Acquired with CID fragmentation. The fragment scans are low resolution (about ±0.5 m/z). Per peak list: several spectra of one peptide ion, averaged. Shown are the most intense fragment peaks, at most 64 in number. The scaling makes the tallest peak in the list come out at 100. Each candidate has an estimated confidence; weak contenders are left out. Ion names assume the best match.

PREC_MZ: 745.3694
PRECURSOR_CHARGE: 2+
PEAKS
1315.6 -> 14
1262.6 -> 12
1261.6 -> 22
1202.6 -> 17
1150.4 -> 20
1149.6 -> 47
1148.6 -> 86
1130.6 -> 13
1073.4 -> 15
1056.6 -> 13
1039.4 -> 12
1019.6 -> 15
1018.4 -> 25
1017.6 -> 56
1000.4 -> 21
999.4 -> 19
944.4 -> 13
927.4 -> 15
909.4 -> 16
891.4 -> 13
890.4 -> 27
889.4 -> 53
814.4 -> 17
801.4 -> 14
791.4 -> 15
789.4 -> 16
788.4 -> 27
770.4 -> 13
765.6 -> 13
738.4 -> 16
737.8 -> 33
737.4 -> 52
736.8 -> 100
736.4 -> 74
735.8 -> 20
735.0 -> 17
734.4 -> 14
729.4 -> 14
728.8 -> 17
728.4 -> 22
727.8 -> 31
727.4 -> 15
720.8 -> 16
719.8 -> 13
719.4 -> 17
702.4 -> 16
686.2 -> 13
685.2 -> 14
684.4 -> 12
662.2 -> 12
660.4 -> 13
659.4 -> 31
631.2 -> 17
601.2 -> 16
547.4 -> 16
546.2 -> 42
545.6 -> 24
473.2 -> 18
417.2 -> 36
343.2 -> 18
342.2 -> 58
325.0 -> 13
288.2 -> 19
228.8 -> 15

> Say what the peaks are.
288.2  y2
417.2  y3
546.2  y4
659.4  y5
788.4  y6
889.4  y7
1017.6  y8
1148.6  y9
1261.6  y10
342.2  b3
473.2  b4
601.2  b5
702.4  b6
944.4  b8
1073.4  b9
1202.6  b10
1315.6  b11
770.4  y6-H2O
685.2  b6-NH3
814.4  b7-NH3
927.4  b8-NH3
736.4  p-H2O^2+
660.4  y5 isotope
789.4  y6 isotope
890.4  y7 isotope
1018.4  y8 isotope
1149.6  y9 isotope
1262.6  y10 isotope

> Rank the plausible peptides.
NNLMQTELEELR [0.99]

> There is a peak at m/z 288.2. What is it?
The peak at m/z 288.2 is y2: the last 2 residues (LR), charge 1+.

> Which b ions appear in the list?
b3, b4, b5, b6, b8, b9, b10 and b11.